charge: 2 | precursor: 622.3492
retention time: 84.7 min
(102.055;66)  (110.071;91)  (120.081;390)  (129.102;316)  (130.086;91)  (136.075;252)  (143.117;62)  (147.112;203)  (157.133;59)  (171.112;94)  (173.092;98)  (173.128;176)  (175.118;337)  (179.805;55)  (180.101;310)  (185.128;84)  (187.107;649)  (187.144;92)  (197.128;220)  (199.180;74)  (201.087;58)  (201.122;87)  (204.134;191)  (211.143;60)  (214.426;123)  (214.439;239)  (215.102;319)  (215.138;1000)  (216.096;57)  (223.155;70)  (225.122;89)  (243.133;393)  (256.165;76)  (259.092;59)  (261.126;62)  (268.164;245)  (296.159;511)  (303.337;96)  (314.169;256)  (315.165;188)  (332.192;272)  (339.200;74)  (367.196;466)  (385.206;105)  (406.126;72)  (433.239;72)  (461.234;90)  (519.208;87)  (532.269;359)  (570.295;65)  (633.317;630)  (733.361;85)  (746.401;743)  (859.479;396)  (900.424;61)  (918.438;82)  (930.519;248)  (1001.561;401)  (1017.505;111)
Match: ELAALLTAEQGK
Estimated probability: 99%
Alternatives: none
Elemental formula: C54H94N14O19; Calculated mass: 1242.6820 Da; Mass error: +1.5 ppm; Share of listed intensity explained: 65%; Neutral mass: 1242.684 Da
Assigned peaks: 215.138 is a2, 746.401 is y7, 187.107 is y2-NH3, 633.317 is y6, 296.159 is b3-H2O, 367.196 is b4-H2O, 1001.561 is y10, 859.479 is y8, 243.133 is b2, 532.269 is y5, 129.102 is y1-H2O, 332.192 is y3, 314.169 is b3, 930.519 is y9, 147.112 is y1, 204.134 is y2, 315.165 is y3-NH3, 385.206 is b4, 173.092 is TA internal, 130.086 is y1-NH3, 461.234 is y4, 225.122 is b2-H2O, 185.128 is LA internal, 256.165 is LAA internal, 102.055 is a1, 157.133 is LA-CO internal, 201.087 is AE internal

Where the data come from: Proteolysis was carried out with trypsin. Run on Q Exactive HF.